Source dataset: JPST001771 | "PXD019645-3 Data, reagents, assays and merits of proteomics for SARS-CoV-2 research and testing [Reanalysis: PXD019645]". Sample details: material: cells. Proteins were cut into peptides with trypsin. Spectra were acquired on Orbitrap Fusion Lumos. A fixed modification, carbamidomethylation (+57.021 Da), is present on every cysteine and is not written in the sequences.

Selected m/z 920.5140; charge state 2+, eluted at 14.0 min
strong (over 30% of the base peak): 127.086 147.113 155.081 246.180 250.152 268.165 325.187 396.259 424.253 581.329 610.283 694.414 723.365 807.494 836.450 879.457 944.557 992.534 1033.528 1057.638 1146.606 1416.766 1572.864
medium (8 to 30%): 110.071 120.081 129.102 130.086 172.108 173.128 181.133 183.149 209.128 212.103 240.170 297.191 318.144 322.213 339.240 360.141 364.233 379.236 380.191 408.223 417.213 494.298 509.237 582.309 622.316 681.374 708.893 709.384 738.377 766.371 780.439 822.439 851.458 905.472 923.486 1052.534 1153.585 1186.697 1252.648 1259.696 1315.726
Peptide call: GPLGVTEELHIISFTVK
Match probability: 99%
PTMs: none
Formula: C85H138N20O25
Calculated mass: 1839.0142 Da
Cleavages seen: 14 of 16
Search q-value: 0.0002
Neutral mass: 1839.013 Da
Stretches of unproven order: G1-P2, F14-T15
Assigned peaks: 1416.77: y12, 396.26: a5, 155.08: b2, 127.09: a2, 944.56: y8, 694.41: y6, 1033.53: b10, 325.19: b4, 250.15: b3-H2O, 147.11: y1, 1572.86: y14, 807.49: y7, 581.33: y5, 1146.61: b11, 268.17: b3, 1057.64: y9, 246.18: y2, 424.25: b5, 1315.73: y11, 129.10: y1-H2O, 110.07: immonium H, 297.19: a4, 130.09: y1-NH3, 1259.70: b12, 1186.70: y10, 240.17: a3, 364.23: int LHI, 708.89: y12++, 494.30: y4, 120.08: immonium F, 360.14: int TEE, 509.24: int EELH, 380.19: int ELH